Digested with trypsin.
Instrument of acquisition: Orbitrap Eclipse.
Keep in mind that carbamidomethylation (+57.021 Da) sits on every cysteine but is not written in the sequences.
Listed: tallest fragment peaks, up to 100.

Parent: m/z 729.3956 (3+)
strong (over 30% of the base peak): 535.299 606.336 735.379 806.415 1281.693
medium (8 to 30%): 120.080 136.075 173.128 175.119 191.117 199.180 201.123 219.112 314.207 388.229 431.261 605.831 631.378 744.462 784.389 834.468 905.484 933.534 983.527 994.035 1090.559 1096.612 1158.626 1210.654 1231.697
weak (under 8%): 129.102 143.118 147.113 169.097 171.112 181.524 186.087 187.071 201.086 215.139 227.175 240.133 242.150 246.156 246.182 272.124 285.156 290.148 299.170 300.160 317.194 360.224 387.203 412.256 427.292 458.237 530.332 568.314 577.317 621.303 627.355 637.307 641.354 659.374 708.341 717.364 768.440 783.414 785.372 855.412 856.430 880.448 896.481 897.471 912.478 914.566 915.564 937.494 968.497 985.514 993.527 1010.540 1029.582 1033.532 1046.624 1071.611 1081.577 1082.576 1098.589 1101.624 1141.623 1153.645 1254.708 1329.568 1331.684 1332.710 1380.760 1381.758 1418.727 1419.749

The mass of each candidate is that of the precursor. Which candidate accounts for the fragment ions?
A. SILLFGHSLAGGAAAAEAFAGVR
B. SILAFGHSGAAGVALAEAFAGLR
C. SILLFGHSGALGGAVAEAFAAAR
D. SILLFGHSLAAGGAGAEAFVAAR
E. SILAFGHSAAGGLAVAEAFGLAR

Selected: C, SILLFGHSGALGGAVAEAFAAAR.

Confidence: 99%
Fragment ions: F immonium 120.08, int. LG-CO 143.12, int. LG 171.11, a2 173.13, y1 175.12, int. GGA 186.09, int. AF-CO 191.12, int. IL-CO 199.18, int. AE 201.09, b2 201.12, int. AF 219.11, int. IL 227.18, int. GAL 242.15, y2 246.16, int. AEA 272.12, int. GGAV 285.16, int. AFA 290.15, int. GALG 299.17, b3 314.21, y3 317.19, y4 388.23, b4 427.29, int. LLFG 431.26, y5 535.30, b12-H2O²⁺ 568.31, b12²⁺ 577.32, b13²⁺ 605.83, y6 606.34, b6 631.38, b14²⁺ 641.35, y7-H2O 717.36, y7 735.38, b7 768.44, y8 806.42, y19²⁺ 880.45, y9 905.48, b9 912.48, b10 983.53, y21²⁺ 993.53, y21²⁺ M+1 994.04, y11 1033.53, y12 1090.56, b11 1096.61, b12 1153.65, b13 1210.65, b14 1281.69, y15 1331.68, b15 1380.76, b15 M+1 1381.76, y16 1418.73